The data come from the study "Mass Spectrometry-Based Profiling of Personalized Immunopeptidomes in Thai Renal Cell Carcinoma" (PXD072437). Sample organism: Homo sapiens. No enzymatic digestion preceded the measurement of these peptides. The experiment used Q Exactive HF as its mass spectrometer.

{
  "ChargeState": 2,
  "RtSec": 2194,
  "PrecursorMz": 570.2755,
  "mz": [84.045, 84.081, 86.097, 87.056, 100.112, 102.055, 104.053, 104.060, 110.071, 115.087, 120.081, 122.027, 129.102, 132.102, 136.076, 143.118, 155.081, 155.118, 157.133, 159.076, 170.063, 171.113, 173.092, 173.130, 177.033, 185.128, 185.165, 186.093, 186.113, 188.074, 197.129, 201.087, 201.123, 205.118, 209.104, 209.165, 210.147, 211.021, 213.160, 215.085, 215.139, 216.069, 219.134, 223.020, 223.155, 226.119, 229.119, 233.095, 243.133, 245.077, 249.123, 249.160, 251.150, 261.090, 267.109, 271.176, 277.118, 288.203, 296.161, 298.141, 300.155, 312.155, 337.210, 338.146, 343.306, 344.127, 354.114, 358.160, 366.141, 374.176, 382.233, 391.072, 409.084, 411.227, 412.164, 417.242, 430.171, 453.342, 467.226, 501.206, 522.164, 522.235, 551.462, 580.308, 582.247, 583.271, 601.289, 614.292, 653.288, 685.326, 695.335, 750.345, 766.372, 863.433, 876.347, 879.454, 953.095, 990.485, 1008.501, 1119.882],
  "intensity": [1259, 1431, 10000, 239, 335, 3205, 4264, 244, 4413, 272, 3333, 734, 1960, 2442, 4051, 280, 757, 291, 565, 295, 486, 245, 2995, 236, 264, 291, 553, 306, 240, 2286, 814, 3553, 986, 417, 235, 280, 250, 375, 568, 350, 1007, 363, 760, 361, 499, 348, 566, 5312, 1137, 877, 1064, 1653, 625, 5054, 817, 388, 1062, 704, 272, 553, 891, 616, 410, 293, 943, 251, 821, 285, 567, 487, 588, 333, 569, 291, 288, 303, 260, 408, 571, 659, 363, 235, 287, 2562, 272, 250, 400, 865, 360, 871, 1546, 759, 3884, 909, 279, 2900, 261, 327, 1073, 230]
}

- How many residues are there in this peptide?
  Length: 9 residues.

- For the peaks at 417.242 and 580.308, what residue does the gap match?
  Here the gap is 163.066, a match for tyrosine (Y) with its residue mass of 163.063.

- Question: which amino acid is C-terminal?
  It is leucine or isoleucine (L/I).

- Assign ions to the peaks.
  - immonium E-H2O, 84.05
- immonium L/I, 86.10
- immonium E, 102.06
- immonium M, 104.05
- y1, 132.10
- immonium Y, 136.08
- IA-CO internal, 157.13
- IA internal, 185.13
- EI-CO internal, 215.14
- a2, 233.10
- EI internal, 243.13
- b2, 261.09
- y2-NH3, 271.18
- y2, 288.20
- IAD internal, 300.16
- b3, 374.18
- y3, 417.24
- y4, 580.31
- y5, 695.34
- y6, 766.37
- y7, 879.45
- y8-H2O, 990.49
- y8, 1008.50

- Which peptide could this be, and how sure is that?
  {"MEIADYERL": "confident"}